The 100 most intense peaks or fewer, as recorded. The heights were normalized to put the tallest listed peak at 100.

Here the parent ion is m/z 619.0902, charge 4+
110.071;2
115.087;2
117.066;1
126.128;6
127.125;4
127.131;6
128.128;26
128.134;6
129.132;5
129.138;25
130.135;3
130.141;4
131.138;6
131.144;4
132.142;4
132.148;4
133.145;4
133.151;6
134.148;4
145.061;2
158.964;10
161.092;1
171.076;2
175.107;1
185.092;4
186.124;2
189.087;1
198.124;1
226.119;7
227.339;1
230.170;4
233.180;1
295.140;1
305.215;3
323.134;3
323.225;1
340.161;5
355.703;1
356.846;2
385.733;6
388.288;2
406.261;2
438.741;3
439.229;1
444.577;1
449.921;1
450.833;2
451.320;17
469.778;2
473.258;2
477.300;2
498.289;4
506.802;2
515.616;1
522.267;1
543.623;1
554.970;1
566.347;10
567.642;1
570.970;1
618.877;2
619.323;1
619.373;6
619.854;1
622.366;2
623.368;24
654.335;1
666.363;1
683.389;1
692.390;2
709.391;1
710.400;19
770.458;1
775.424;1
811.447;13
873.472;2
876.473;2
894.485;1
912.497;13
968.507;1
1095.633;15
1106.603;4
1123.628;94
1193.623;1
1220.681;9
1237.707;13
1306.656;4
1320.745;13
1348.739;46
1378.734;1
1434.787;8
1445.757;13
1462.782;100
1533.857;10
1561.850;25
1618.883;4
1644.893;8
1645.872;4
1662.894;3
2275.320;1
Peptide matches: {"(tmtpro)-TAHRPAGQPQNVTTSGDK(tmtpro)": 0.99}
Mods: a TMTpro tag on the N-terminus and a TMTpro tag on K18; Molecular formula: C92[13C]14H175N29[15N]4O34; Mass error: -0.5 ppm; Explained intensity: 86%; Precursor neutral mass: 2472.332 Da; Peptide ends: one end was not made by the enzyme; Order not shown by the fragments: H3-R4, P5-A6
Fragment ions: 110.07 is immonium H, 117.07 is int. SG-CO, 126.13 is reporter ion, 127.13 is reporter ion, 127.13 is reporter ion, 128.13 is reporter ion, 128.13 is reporter ion, 129.13 is reporter ion, 129.14 is reporter ion, 130.14 is reporter ion, 130.14 is reporter ion, 131.14 is reporter ion, 131.14 is reporter ion, 132.14 is reporter ion, 132.15 is reporter ion, 133.15 is reporter ion, 133.15 is reporter ion, 134.15 is reporter ion, 145.06 is int. SG, 161.09 is int. TS-CO, 171.08 is int. TS-H2O, 189.09 is int. TS, 198.12 is int. QP-CO, 226.12 is int. QP, 305.22 is intact tag, 340.16 is int. PQN, 355.70 is y4^2, 385.73 is b4^2, 406.26 is b1, 439.23 is int. PQNV, 451.32 is y1, 469.78 is b6^2, 477.30 is b2, 498.29 is b7^2, 554.97 is b13^3, 566.35 is y2, 623.37 is y3, 692.39 is y4-H2O, 710.40 is y4, 770.46 is b4, 811.45 is y5, 873.47 is b14-H2O^2, 894.49 is y6-H2O, 912.50 is y6, 1095.63 is a8, 1106.60 is b8-NH3, 1123.63 is b8, 1220.68 is b9, 1320.75 is a10, 1348.74 is b10, 1434.79 is a11, 1445.76 is b11-NH3, 1462.78 is b11, 1533.86 is a12, 1561.85 is b12, 1644.89 is b13-H2O, 1645.87 is b13-NH3, 1662.89 is b13

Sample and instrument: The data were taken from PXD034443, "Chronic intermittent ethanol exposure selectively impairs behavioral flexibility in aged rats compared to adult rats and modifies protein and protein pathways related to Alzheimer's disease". Origin (species): Rattus norvegicus. Protease for the digest: trypsin. Mass spectrometer used: Q Exactive HF.